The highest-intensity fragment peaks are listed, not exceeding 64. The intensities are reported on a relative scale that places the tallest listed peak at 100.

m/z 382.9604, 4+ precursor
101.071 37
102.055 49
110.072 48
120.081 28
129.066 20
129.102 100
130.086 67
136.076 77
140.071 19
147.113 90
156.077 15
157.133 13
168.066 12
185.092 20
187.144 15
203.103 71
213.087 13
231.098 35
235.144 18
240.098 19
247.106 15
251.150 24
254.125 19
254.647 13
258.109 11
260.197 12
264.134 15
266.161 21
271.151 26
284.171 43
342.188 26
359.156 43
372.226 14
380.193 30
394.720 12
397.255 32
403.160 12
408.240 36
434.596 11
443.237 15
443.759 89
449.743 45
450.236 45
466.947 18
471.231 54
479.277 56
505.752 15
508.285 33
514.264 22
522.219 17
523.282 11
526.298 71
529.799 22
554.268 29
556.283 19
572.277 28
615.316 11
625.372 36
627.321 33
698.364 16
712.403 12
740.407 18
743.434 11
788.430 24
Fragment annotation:
147.11,y1 +K
260.20,y2 +L
266.16,y5^2 +AEA
408.24,y7^2 +QR
443.76,y8^2 +A
479.28,y9^2 +A
529.80,y10^2 +T
271.15,b2 +NR
342.19,b3 +A
471.23,b4 +E
572.28,b5 +T
129.10,y1-18
130.09,y1-17
254.13,b2-17
554.27,b5-18
443.24,a4
101.07,Q immonium
102.06,E immonium
Peptide: NRAETAAQRAEALK (confident)
Elemental formula: C62H109N23O22
Monoisotopic mass: 1527.8118 Da
Matched intensity: 40%
Bond coverage: 9 of 13
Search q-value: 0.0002
Protein's organism: Homo sapiens
Order not fixed by the main ion series: N1-R2, Q8-R9, A10-A12
Looks chimeric with: TEQYVELHK (3+), giving b2 231.10, y2 284.17, b3 359.16, y3 397.26, b4 522.22, y4 526.30, y6 788.43

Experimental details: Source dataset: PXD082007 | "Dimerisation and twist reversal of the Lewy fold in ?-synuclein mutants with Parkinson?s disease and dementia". Species sampled: Homo sapiens. Recorded for this sample: material: brain; extract: sarkosyl-insoluble fraction; method: label-free LC-MS/MS, Q Exactive Plus. The peptides come from proteins digested with trypsin. Method used for fragmentation: HCD.